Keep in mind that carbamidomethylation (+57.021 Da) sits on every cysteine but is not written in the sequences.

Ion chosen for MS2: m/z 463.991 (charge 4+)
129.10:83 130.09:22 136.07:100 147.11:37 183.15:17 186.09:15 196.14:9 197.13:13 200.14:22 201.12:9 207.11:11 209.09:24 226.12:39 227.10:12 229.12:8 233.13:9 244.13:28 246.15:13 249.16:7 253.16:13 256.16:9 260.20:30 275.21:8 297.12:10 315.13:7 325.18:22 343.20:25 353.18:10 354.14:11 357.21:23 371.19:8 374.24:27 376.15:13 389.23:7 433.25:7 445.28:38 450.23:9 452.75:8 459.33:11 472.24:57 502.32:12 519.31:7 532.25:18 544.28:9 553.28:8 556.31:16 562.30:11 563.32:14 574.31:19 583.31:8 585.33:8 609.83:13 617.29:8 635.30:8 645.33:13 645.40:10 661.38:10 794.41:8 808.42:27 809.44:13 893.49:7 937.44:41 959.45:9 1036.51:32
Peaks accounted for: 129.10 y_1-H2O | 130.09 y_1-NH3 | 136.07 immonium Y | 147.11 y_1 | 186.09 int(AN) | 201.12 int(VE-CO) | 226.12 b_2-H2O | 227.10 b_2-NH3 | 229.12 int(VE) | 244.13 b_2 | 260.20 y_2 | 297.12 int(EAN-H2O) | 315.13 int(EAN) | 325.18 b_3-H2O | 343.20 b_3 | 357.21 y_3-NH3 | 374.24 y_3 | 376.15 int(PYD) | 433.25 int(YLR) | 445.28 y_4 | 452.75 b_7(2+) | 472.24 b_4 | 532.25 int(RPYD) | 544.28 y_9-H2O(2+) | 553.28 y_9(2+) | 556.31 y_5-H2O | 562.30 int(EYLR) | 574.31 y_5 | 609.83 y_10(2+) | 617.29 b_5-H2O | 635.30 b_5
First choice: DKVEYLRPYDEANLK (very high)
PTMs: none | Elemental formula: C83H129N21O27 | Matched intensity: 63% | Backbone bonds with an ion: 11 of 14 | From protein: proteasome endopeptidase complex (MEDL_21537, A0A8S3RG78) | Position in protein: 218-232

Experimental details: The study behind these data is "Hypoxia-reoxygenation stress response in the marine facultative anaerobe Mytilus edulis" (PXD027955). This sample is of Mytilus edulis origin. The sample: material: digestive gland mitochondria; extract: phosphoprotein enrichment; treatment: normoxic control. The proteins underwent trypsin digestion. The data come from Q Exactive.